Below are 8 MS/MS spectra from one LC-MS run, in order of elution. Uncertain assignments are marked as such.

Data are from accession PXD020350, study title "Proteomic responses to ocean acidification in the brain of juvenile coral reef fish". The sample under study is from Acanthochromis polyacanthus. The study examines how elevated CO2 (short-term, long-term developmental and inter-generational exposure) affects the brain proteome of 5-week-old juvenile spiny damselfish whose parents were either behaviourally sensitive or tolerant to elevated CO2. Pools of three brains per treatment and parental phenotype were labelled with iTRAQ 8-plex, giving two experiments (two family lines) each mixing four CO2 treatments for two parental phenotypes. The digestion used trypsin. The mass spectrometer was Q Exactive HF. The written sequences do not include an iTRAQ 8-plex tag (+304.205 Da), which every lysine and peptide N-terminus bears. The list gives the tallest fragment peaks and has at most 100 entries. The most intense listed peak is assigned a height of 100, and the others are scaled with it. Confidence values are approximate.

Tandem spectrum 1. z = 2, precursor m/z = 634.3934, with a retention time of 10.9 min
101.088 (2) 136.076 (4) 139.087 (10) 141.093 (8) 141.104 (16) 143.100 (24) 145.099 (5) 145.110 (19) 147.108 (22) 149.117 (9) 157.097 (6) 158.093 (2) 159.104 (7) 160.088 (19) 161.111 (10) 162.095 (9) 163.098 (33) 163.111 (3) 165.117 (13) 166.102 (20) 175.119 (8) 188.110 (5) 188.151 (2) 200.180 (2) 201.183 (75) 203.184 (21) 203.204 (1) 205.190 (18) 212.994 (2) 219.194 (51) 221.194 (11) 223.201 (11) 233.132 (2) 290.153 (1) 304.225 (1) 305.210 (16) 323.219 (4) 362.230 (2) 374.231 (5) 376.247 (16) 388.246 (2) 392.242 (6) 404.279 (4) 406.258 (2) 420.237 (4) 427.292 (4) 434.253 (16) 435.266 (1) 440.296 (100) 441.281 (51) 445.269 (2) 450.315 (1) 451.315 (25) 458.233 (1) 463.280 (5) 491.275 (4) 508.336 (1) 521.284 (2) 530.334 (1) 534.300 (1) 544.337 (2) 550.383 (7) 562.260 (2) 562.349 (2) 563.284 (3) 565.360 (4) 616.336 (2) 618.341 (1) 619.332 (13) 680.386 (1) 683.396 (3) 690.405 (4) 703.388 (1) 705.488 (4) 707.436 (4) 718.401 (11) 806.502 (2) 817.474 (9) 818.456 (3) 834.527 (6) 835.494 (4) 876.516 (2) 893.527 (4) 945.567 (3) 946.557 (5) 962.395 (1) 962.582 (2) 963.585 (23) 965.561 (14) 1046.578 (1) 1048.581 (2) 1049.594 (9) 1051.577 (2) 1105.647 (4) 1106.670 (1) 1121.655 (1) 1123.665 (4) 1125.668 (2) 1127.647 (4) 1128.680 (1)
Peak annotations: none made
Possible sequences: unassigned

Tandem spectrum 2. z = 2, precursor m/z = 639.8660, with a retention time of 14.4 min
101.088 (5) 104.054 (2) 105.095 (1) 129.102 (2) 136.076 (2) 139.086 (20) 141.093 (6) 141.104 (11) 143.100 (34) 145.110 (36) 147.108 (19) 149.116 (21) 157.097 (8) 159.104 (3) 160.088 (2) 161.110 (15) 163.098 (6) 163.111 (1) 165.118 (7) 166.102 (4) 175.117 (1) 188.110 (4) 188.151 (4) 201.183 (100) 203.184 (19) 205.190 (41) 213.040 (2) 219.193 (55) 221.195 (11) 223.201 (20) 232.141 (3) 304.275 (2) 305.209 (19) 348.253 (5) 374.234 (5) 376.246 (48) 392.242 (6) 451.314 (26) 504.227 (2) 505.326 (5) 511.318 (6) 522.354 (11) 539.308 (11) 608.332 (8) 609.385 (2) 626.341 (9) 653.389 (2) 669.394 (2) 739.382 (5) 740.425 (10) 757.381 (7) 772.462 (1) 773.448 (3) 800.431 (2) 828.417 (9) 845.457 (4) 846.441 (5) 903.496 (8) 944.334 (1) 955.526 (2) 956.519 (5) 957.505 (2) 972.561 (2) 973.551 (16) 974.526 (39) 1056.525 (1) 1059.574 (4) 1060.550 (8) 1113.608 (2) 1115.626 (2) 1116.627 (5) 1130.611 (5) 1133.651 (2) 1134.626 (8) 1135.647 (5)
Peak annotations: none made
Possible sequences: none found

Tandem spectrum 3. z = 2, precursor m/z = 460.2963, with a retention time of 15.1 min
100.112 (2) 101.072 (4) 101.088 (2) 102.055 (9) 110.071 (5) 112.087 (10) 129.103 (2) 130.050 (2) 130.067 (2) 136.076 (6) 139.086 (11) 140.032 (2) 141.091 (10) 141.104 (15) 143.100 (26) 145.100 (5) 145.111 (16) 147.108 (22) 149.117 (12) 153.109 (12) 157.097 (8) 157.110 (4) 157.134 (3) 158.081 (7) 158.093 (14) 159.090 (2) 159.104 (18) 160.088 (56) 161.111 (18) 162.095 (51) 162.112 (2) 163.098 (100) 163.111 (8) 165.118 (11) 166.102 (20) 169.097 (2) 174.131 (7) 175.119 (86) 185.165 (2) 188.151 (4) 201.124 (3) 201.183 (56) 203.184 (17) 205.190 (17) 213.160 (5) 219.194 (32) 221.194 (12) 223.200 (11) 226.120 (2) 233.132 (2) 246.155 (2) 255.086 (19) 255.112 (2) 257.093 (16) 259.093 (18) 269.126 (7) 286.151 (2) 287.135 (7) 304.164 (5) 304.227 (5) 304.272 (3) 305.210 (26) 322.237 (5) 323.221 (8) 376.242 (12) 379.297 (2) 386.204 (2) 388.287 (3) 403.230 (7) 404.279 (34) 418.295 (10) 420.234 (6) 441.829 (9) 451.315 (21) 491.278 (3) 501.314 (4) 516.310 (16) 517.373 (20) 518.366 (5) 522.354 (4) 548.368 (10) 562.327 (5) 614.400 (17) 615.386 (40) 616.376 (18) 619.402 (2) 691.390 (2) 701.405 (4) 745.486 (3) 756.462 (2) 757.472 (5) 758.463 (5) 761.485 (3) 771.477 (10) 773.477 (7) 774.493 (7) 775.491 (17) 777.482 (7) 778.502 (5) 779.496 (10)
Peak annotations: none made
Possible sequences: unidentified

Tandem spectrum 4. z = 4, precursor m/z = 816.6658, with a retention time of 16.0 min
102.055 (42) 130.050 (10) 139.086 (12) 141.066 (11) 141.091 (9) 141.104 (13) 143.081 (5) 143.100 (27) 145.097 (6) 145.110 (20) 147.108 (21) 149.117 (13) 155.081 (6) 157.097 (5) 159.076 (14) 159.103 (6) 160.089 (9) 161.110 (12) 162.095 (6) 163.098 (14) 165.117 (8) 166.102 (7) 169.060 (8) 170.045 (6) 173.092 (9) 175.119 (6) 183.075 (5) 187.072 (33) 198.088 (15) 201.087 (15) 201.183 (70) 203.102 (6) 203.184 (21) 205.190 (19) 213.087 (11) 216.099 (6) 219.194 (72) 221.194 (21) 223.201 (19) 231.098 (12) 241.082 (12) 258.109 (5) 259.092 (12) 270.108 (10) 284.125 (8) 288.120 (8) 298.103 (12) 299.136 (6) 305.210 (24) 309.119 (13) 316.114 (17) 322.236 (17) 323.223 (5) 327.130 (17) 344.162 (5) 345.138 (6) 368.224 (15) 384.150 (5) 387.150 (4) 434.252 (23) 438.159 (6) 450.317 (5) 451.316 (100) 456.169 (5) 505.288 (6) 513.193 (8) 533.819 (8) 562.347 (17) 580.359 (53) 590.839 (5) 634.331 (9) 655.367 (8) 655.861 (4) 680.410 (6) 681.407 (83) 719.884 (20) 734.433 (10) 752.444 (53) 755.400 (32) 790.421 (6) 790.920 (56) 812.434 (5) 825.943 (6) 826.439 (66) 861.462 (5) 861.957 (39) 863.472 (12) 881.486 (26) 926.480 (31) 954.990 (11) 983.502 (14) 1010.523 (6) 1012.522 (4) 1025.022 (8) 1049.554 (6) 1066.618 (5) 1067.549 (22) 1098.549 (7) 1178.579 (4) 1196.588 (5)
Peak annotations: none made
Possible sequences: unidentified
Part of the spectrum fits: EAEKGGEEAAAAEGGTEGEEATEK (4+, m/z 816.41): y1 451.316, y2 580.359, b3 634.331, y3 681.407, y4 752.444, y5 881.486, y7 1067.549, y8 1196.588

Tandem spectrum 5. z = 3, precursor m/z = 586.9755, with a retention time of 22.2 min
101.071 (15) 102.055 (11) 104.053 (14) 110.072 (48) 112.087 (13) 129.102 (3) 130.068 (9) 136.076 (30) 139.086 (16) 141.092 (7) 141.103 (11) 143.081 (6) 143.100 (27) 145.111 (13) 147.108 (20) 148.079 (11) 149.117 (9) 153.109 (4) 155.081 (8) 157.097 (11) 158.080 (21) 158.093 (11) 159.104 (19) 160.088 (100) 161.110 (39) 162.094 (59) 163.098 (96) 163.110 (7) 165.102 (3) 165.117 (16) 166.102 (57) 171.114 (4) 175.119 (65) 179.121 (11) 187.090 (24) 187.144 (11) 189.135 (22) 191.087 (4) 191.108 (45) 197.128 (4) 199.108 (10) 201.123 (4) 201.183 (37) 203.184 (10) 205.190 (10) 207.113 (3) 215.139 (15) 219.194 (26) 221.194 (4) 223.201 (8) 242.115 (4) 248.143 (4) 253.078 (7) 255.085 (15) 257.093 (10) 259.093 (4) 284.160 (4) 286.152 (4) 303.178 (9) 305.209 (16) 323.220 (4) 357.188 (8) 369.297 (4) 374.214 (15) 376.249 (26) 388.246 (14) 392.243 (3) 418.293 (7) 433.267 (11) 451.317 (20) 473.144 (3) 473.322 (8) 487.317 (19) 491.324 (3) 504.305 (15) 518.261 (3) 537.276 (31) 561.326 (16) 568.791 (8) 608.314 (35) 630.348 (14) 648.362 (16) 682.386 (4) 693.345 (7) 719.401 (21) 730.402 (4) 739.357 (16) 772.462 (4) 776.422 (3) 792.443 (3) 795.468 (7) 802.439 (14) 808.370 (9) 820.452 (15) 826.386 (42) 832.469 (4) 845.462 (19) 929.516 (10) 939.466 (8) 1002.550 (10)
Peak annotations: none made
Possible sequences: unassigned

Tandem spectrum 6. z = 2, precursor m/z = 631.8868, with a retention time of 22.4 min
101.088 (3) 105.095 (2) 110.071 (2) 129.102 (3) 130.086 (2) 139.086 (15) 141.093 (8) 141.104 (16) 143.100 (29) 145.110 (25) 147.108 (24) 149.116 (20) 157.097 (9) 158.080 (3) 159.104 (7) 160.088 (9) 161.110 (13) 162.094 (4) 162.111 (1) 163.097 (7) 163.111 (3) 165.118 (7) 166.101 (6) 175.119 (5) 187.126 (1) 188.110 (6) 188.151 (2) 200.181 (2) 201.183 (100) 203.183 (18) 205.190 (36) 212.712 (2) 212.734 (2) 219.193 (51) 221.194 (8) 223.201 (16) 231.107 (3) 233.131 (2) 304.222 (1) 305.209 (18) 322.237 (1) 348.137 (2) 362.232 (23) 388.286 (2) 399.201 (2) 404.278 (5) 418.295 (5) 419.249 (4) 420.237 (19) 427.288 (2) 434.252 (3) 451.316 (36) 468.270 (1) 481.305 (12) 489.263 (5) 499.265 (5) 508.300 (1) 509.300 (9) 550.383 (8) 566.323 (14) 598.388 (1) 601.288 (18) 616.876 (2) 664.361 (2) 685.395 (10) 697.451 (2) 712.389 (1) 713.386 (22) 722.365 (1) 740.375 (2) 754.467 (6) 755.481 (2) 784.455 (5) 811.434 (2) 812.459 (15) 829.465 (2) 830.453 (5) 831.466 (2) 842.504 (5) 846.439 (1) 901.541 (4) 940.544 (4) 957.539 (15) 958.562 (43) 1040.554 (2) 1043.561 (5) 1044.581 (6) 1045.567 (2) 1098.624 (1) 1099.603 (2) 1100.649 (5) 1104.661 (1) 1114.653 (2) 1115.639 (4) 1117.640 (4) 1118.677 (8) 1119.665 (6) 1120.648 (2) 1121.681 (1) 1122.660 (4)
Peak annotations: none made
Possible sequences: unassigned

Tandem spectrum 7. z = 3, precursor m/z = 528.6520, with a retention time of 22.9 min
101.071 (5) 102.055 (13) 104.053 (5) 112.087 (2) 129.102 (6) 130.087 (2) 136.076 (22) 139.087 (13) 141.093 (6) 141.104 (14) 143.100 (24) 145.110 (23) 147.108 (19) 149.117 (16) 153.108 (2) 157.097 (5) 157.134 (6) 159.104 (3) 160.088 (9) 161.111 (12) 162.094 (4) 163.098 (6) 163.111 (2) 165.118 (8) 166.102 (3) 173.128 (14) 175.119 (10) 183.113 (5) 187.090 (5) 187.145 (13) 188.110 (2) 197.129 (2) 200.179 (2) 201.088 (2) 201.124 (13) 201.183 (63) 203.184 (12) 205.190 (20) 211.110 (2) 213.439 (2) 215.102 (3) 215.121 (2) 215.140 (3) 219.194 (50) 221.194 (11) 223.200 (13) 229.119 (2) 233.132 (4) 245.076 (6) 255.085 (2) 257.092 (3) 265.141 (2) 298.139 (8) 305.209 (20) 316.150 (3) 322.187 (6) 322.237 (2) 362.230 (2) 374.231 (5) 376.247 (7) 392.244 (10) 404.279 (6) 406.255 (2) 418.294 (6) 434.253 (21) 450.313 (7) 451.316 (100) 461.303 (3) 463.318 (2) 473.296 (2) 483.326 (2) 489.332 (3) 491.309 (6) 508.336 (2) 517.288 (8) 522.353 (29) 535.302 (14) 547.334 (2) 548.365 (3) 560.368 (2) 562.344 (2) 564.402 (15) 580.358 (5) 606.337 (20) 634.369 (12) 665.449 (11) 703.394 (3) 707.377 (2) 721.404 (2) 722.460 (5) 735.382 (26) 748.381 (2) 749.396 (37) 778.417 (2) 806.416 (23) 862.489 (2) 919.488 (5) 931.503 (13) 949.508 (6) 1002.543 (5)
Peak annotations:
m/z 451.316: y1
m/z 564.402: y2
m/z 665.449: y3
m/z 392.244: b1
m/z 491.309: b2
m/z 606.337: b3
m/z 735.382: b4
m/z 806.416: b5
m/z 919.488: b6
m/z 473.296: b2-H2O
m/z 1002.543: b7-H2O
m/z 463.318: a2
m/z 102.055: immonium E
m/z 305.209: cleaved tag
Possible sequences:
* SVDEALTIK 0.98
Elemental formula: C56[13C]14H122N16[15N]2O22

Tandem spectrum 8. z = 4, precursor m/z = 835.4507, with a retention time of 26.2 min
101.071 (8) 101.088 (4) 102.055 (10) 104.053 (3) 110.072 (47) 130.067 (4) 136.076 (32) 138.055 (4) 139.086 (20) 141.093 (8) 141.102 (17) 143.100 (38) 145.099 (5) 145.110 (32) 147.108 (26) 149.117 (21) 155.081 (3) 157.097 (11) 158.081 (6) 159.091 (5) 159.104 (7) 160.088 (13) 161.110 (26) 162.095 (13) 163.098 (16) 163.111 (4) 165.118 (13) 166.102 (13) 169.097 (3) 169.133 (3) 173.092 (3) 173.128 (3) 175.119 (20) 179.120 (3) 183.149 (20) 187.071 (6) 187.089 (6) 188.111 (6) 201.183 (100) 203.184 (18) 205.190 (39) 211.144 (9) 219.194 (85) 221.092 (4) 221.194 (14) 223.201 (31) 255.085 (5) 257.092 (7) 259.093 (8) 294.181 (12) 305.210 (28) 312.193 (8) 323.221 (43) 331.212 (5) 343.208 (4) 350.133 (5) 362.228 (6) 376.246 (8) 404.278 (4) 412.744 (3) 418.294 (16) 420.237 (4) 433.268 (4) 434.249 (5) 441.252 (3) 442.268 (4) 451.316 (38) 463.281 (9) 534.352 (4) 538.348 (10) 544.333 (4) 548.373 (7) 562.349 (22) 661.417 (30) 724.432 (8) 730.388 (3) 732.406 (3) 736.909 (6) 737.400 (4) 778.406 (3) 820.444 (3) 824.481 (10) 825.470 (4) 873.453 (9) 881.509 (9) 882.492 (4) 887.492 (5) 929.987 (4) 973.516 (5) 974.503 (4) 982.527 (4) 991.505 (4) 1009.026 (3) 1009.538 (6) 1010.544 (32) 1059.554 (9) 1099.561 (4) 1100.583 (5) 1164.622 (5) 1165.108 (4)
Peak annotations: none made
Possible sequences: unknown